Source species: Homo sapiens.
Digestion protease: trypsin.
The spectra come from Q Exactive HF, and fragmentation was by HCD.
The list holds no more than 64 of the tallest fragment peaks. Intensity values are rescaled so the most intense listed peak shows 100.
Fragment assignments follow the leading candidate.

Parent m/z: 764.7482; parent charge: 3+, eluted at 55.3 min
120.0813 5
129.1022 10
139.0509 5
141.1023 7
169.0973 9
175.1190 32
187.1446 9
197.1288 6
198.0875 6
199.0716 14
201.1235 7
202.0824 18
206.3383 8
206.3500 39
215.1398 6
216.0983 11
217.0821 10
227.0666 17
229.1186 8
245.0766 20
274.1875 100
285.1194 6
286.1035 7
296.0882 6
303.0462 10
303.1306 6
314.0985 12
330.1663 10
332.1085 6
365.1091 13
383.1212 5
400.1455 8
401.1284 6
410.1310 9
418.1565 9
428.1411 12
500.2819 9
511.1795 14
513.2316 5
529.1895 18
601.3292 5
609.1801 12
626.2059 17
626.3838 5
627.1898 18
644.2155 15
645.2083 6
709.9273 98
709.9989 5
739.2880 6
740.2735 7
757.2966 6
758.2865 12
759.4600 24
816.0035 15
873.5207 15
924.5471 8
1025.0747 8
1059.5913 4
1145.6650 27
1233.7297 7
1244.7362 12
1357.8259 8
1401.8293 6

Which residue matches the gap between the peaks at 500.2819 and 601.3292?
The spacing comes out at 101.0473. That corresponds to threonine (T), residue mass 101.0477.

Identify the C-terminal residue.
Arginine, written R.

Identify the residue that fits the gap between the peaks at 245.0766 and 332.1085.
Taking the difference yields 87.0319, in agreement with serine (S), residue mass 87.0320.

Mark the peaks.
175.1190: y1
274.1875: y2
500.2819: y4
601.3292: y5
709.9273: y13^2+
759.4600: y14^2+
816.0035: y15^2+
873.5207: y16^2+
245.0766: b2
332.1085: b3
1233.7297: y11-NH3
1401.8293: y13-NH3
227.0666: b2-H2O
314.0985: b3-H2O
428.1411: b4-H2O
529.1895: b5-H2O
644.2155: b6-H2O
757.2966: b7-H2O
758.2865: b7-NH3
217.0821: a2
141.1023: PA-CO internal
169.0973: PA internal
187.1446: LT-CO internal
197.1288: VP internal
198.0875: NT-H2O internal
201.1235: DL-CO internal
202.0824: SN internal
215.1398: LT internal
216.0983: NT internal
229.1186: DL internal
285.1194: SNT-H2O internal
303.1306: SNT internal
330.1663: TDL internal
418.1565: DSNT internal

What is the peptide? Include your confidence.
#1 EDSNTDLVPAPAVRILTPEVR (very strong)

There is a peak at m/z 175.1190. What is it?
It is y1 at m/z 175.1190: the last residue (R), charge 1+.

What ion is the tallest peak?
At m/z 274.1875: y2, corresponding to the last 2 residues (VR), charge 1+.